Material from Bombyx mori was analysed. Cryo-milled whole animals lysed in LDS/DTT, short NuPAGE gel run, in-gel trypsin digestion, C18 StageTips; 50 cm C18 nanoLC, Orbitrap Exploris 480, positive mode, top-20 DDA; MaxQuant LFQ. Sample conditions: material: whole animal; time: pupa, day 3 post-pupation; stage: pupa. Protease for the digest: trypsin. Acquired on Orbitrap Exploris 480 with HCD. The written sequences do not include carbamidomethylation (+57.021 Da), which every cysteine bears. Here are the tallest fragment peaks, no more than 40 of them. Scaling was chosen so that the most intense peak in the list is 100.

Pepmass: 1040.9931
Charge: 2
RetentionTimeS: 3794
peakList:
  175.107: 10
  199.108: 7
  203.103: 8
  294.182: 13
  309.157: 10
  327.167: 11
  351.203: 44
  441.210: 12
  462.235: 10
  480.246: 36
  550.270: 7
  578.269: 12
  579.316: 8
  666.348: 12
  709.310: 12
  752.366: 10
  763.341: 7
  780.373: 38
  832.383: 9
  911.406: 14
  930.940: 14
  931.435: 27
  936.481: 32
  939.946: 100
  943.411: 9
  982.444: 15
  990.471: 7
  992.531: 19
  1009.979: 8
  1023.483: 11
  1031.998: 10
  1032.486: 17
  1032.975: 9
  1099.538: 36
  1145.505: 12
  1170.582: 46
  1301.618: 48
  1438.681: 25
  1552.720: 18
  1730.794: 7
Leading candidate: TTPTQNHMAYGVNSVEGFK (confidence 0.99)
Modifications: none; Chemical formula: C90H137N25O30S; Theoretical neutral mass: 2079.9684 Da; Error: +1.6 ppm; Bonds covered: 12 of 18; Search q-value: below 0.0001; From protein: 30K protein 4 (101747018, H9B437); Location: 175-193; Protein's organism: Bombyx mori
Fragment assignments:
y2	294.182
y3	351.203
y4	480.246
y5	579.316
y6	666.348
y9	936.481
y10	1099.538
y10++	550.270
y11	1170.582
y13	1438.681
y14	1552.720
y17++	939.946
y18++	990.471
b2	203.103
b8	911.406
b9	982.444
b10	1145.505
b16	1730.794
y4-H2O	462.235
y15-NH3++	832.383
y17-H2O++	930.940
y17-NH3++	931.435
b7-NH3	763.341
a2	175.107
p-H2O++	1031.998
p-NH3++	1032.486
internal TP	199.108
internal PTQ-H2O	309.157
internal PTQ	327.167
internal PTQN	441.210
internal PTQNH	578.269
internal PTQNHM	709.310